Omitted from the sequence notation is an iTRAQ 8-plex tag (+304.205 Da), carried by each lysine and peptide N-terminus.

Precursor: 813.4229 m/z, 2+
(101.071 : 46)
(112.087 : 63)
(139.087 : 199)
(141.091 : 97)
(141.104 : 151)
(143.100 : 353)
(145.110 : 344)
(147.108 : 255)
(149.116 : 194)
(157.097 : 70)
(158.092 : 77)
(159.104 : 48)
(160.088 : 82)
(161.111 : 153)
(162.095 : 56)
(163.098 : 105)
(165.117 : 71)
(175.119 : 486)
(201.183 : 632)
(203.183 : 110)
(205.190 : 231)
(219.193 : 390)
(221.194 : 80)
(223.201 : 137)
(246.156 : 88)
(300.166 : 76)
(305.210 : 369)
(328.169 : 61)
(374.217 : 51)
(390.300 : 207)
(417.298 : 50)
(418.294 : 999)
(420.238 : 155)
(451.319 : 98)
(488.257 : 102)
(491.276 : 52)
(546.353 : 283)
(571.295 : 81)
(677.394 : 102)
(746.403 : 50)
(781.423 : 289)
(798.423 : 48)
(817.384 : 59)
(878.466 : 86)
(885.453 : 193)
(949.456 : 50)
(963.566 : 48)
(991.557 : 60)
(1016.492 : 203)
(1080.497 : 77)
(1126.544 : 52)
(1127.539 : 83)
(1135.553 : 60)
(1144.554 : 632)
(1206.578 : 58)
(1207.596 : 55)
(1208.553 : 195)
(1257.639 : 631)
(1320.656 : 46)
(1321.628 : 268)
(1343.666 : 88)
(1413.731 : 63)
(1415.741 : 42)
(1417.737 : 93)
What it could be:
* IQMSNLM(ox)NQAR	confident
PTMs: oxidation on M7 | Calculated mass: 1624.8332 Da | Precursor mass error: -1.2 ppm | Share of listed intensity explained: 42% | Bonds covered: 9 of 10 | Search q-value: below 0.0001 | Neutral mass: 1624.831 Da
Matched peaks:
m/z 175.119: y1+
m/z 246.156: y2+
m/z 374.217: y3+
m/z 488.257: y4+
m/z 949.456: y8+
m/z 1080.497: y9+
m/z 1208.553: y10+
m/z 418.294: b1+
m/z 546.353: b2+
m/z 677.394: b3+
m/z 878.466: b5+
m/z 991.557: b6+
m/z 158.092: y1-NH3+
m/z 571.295: y5-CH4SO+
m/z 798.423: y7-CH4SO+
m/z 885.453: y8-CH4SO+
m/z 1016.492: y9-CH4SO+
m/z 1144.554: y10-CH4SO+
m/z 746.403: b4-H2O+
m/z 390.300: a1+
m/z 963.566: a6+
m/z 781.423: p-CH4SO++
m/z 101.071: Imm-Q
m/z 112.087: Imm-R-NH3

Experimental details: The material is from Acanthochromis polyacanthus. Recorded for this sample: material: whole brain; time: juvenile, 5 weeks old; extract: protein, tryptic peptides, SCX fractionated; mixed channels: control and elevated CO2 (short-term, long-term, inter-generational) for sensitive and tolerant parental phenotypes. The sample was digested using trypsin. Instrument of acquisition: Q Exactive HF.